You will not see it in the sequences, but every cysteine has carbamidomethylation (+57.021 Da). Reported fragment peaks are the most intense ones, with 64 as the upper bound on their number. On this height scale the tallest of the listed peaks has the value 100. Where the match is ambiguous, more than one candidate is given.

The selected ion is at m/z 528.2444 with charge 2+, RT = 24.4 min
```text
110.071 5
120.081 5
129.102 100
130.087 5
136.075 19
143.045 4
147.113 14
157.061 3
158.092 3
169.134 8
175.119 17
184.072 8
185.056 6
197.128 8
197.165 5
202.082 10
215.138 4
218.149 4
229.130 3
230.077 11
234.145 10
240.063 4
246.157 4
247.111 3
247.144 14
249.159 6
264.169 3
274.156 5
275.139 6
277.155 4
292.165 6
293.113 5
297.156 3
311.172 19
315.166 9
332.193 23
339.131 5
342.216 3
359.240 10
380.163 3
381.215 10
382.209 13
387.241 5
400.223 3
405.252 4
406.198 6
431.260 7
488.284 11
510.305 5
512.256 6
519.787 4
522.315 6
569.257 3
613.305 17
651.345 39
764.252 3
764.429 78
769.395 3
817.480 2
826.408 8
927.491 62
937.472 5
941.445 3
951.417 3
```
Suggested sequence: NDGGVTMFSK
Posterior probability: 0.90
Close rivals: none
Modifications: none
Calculated monoisotopic mass: 1054.4753 Da
Bonds covered: 8 of 9
Precursor neutral mass: 1054.474 Da
Order not shown by the fragments: G4-V5
Identified fragments: 120.08: imm(F) | 129.10: y1-H2O | 130.09: y1-NH3 | 147.11: y1 | 202.08: a2 | 230.08: b2 | 234.15: y2 | 381.22: y3 | 512.26: y4 | 613.31: y5 | 769.40: y7 | 826.41: y8 | 941.45: y9

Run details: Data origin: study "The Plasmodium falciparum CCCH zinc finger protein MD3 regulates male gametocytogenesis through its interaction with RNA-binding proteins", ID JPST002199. Sample conditions: organism: Plasmodium falciparum. Digestion: trypsin. How were the ions fragmented? By HCD.